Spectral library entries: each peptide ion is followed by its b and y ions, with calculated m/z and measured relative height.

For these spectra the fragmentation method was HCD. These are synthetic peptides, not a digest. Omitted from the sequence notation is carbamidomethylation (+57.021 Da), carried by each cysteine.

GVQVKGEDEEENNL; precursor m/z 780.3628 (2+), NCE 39
132.10 / 4 y1
157.10 / 37 b2
246.14 / 12 y2
285.16 / 100 b3
360.19 / 2 y3
384.22 / 15 b4
512.32 / 2 b5
569.34 / 6 b6
698.38 / 7 b7
813.41 / 8 b8
942.45 / 6 b9
1071.50 / 5 b10
1200.54 / 3 b11
1314.58 / 1 b12

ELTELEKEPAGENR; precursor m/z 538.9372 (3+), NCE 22
238.12 / 2 y4 2+
243.13 / 16 b2
289.16 / 5 y2
322.16 / 100 y6 2+
344.18 / 5 b3
386.68 / 2 y7 2+
418.20 / 3 y3
450.73 / 17 y8 2+
473.22 / 3 b4
475.23 / 38 y4
486.75 / 3 b8 2+
515.25 / 48 y9 2+
535.27 / 2 b9 2+
546.26 / 21 y5
570.79 / 2 b10 2+
571.79 / 58 y10 2+
586.31 / 2 b5
636.31 / 35 y11 2+
643.32 / 46 y6
686.84 / 88 y12 2+
715.35 / 1 b6
743.38 / 3 y13 2+
772.36 / 3 y7
972.49 / 8 b8

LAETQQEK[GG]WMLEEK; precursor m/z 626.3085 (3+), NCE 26
147.11 / 7 y1
185.13 / 52 b2
203.10 / 1 y3 2+
276.16 / 15 y2
314.17 / 8 b3
405.20 / 18 y3
415.22 / 3 b4
418.20 / 3 y6 2+
518.28 / 24 y4
521.76 / 4 b8 2+
539.27 / 11 y7 2+
543.28 / 4 b5
603.79 / 3 y8 2+
614.80 / 2 b9 2+
649.32 / 29 y5
667.82 / 4 y9 2+
671.34 / 3 b6
731.85 / 9 y10 2+
782.38 / 46 y11 2+
800.38 / 6 b7
801.39 / 2 b12 2+
835.40 / 43 y6
846.90 / 87 y12 2+
865.91 / 2 b13 2+
882.42 / 100 y13 2+
1042.52 / 4 b8
1077.54 / 12 y7
1206.58 / 10 y8
1334.64 / 8 y9
1359.64 / 2 b10

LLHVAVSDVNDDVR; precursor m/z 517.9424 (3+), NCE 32
175.12 / 16 y1
274.19 / 84 y2
309.65 / 1 y5 2+
317.21 / 2 b6 2+
359.18 / 2 y6 2+
364.23 / 34 b3
389.21 / 18 y3
418.24 / 4 b8 2+
463.30 / 22 b4
504.24 / 28 y4
534.34 / 40 b5
618.28 / 100 y5
633.41 / 31 b6
717.35 / 15 y6
720.44 / 7 b7
832.38 / 11 y7
835.47 / 52 b8
919.41 / 6 y8
934.54 / 6 b9

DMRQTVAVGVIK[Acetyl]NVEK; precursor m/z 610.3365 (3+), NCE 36
147.11 / 18 y1
247.07 / 1 b2
276.16 / 9 y2
316.64 / 7 b5 2+
366.18 / 2 b6 2+
375.22 / 10 y3
386.73 / 14 y6 2+
401.70 / 6 b7 2+
403.18 / 6 b3
451.23 / 1 b8 2+
489.27 / 33 y4
531.23 / 6 b4
632.28 / 36 b5
659.37 / 68 y5
731.35 / 37 b6
772.46 / 66 y6
802.39 / 100 b7
871.52 / 15 y7
901.46 / 14 b8
928.55 / 59 y8
958.48 / 59 b9
1027.61 / 10 y9
1057.55 / 13 b10
1098.65 / 7 y10
1170.63 / 3 b11

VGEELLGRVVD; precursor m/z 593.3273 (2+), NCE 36
134.04 / 5 y1
157.10 / 32 b2
233.11 / 6 y2
286.14 / 24 b3
415.18 / 14 b4
427.74 / 6 b8 2+
488.28 / 6 y4
528.27 / 5 b5
545.30 / 95 y5
658.39 / 100 y6
771.47 / 67 y7
854.47 / 23 b8
900.51 / 41 y8
953.54 / 15 b9
1029.56 / 14 y9
1086.58 / 66 y10

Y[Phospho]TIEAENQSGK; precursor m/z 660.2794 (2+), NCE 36
147.11 / 6 y1
204.13 / 14 y2
291.17 / 41 y3
345.08 / 47 b2
419.22 / 16 y4
458.17 / 6 b3
533.27 / 43 y5
587.21 / 5 b4
662.31 / 35 y6
733.35 / 100 y7
862.39 / 97 y8
975.47 / 33 y9
1076.52 / 3 y10

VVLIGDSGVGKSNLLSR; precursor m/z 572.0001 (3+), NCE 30
175.12 / 22 y1
199.14 / 100 b2
262.15 / 20 y2
312.23 / 33 b3
375.24 / 21 y3
437.76 / 12 y8 2+
488.32 / 16 y4
515.80 / 11 y10 2+
559.32 / 31 y11 2+
616.83 / 8 y12 2+
645.34 / 93 y13 2+
670.38 / 10 b14 2+
684.39 / 8 b7
701.89 / 78 y14 2+
758.43 / 90 y15 2+
817.49 / 22 y7
874.51 / 89 y8
973.58 / 13 y9
1030.60 / 28 y10
1117.63 / 15 y11
1289.68 / 24 y13